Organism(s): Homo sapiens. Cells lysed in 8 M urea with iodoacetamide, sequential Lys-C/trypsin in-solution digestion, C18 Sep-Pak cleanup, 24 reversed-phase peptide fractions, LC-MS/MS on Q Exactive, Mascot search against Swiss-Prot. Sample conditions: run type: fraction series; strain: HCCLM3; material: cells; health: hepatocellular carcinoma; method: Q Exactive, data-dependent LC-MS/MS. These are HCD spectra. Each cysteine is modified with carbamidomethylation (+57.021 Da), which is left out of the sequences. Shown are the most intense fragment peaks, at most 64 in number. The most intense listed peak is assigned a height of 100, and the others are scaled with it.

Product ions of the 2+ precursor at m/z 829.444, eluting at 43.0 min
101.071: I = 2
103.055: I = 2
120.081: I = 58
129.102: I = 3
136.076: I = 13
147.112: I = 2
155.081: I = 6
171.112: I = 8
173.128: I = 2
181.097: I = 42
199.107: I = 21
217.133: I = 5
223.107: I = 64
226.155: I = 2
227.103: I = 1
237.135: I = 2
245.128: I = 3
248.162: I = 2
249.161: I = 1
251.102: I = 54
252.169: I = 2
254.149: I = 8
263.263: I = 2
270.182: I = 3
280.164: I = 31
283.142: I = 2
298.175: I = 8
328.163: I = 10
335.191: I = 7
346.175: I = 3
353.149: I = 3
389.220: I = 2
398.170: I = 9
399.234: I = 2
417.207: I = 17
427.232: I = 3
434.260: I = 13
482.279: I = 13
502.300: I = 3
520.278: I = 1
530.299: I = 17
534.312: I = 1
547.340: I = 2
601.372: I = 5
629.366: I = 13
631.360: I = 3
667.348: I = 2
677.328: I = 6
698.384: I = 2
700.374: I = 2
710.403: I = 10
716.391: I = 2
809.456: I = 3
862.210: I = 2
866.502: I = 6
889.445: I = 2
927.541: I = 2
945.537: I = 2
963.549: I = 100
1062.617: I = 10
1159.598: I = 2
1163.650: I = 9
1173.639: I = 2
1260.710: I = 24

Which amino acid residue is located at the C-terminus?
Lysine, i.e. K.

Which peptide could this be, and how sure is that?
SYFPTVPGVYIVSTK, very strong

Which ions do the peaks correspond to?
y1 +K (147.112), y2 +T (248.162), y3 +S (335.191), y4 +V (434.260), y5 +I (547.340), y6 +Y (710.403), y8 +GV (866.502), y9 +P (963.549), y9^2+ (482.279), y10 +V (1062.617), y11 +T (1163.650), y12 +P (1260.710), b2 +SY (251.102), b3 +F (398.170), y1-H2O (129.102), y9-H2O (945.537), b6-H2O (677.328), a2 (223.107), internal PG (155.081), internal PT-CO (171.112), internal PT-H2O (181.097), internal PT (199.107), internal FP-CO (217.133), internal FP (245.128), internal VPG (254.149), internal PTV-H2O (280.164), internal PTV (298.175), internal FPT-H2O (328.163), internal FPT (346.175), internal PGVYI (530.299), internal PGVYIV (629.366), imm(F) (120.081), imm(Y) (136.076)